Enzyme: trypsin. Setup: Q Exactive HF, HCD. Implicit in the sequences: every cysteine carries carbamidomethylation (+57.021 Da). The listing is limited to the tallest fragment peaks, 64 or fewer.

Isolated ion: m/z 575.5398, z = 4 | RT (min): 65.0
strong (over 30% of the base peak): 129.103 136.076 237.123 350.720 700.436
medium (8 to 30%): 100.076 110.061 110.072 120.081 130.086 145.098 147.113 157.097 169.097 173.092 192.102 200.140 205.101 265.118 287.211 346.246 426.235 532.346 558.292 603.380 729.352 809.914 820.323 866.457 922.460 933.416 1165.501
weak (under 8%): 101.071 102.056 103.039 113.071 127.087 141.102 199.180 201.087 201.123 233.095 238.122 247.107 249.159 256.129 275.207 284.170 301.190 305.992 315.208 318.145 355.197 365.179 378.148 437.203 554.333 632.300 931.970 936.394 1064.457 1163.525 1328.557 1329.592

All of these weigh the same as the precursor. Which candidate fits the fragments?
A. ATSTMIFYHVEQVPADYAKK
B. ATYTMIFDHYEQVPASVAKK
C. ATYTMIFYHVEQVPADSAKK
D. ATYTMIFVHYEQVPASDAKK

B

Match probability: 99%
Ion assignments: imm(Q) (101.071) | imm(E) (102.056) | imm(H) (110.072) | imm(F) (120.081) | y1-H2O (129.103) | y1-NH3 (130.086) | imm(Y) (136.076) | PA-CO internal (141.102) | a2 (145.098) | y1 (147.113) | PA internal (169.097) | b2 (173.092) | AK internal (200.140) | TM-CO internal (205.101) | TM internal (233.095) | TY-CO internal (237.123) | TY-H2O internal (247.107) | PAS internal (256.129) | TY internal (265.118) | y2 (275.207) | b3-H2O (318.145) | y3 (346.246) | y7 2+ (350.720) | VPAS internal (355.197) | PASVA internal (426.235) | b4 (437.203) | y5 (532.346) | PASVAK internal (554.333) | y6 (603.380) | y7 (700.436) | y14 2+ (809.914) | y15 2+ (866.457) | y16 2+ (931.970)